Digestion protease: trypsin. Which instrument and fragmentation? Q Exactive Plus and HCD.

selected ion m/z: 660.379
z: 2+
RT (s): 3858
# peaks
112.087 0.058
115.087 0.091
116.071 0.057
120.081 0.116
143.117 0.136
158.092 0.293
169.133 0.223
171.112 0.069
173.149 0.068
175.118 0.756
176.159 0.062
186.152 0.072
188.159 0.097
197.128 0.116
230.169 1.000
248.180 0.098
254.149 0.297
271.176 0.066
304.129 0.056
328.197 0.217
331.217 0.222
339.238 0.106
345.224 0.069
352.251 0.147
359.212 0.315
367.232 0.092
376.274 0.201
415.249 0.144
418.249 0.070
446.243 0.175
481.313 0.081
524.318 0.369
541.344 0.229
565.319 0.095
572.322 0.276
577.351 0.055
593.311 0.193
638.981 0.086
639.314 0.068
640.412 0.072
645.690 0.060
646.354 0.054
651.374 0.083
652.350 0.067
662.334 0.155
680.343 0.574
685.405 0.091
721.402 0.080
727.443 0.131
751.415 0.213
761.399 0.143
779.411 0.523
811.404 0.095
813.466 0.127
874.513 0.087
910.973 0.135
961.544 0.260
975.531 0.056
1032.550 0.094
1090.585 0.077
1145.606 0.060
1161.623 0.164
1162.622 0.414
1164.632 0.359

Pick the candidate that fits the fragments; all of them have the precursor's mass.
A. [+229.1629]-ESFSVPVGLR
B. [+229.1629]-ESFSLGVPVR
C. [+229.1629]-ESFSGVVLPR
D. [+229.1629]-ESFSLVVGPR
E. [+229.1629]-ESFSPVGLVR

It's A: [+229.1629]-ESFSVPVGLR.

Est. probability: 0.99
Matched peaks: {"230.169": "whole tag", "175.118": "y_1", "680.343": "b_4", "779.411": "b_5", "524.318": "y_5-NH3", "359.212": "b_1", "254.149": "int PVG", "158.092": "y_1-NH3", "961.544": "y_9", "541.344": "y_5", "169.133": "int VP-CO", "331.217": "a_1", "328.197": "y_3-NH3", "751.415": "a_5", "593.311": "b_3", "446.243": "b_2", "662.334": "b_4-H2O", "761.399": "b_5-H2O", "143.117": "int GL-CO", "727.443": "y_7", "120.081": "imm F", "197.128": "int VP", "565.319": "a_3", "1032.550": "b_8", "367.232": "int PVGL", "874.513": "y_8", "651.374": "prec-H2O^2", "640.412": "y_6", "418.249": "a_2", "171.112": "int GL", "345.224": "y_3", "652.350": "a_4", "271.176": "y_5^2", "112.087": "imm R-NH3", "975.531": "b_7"}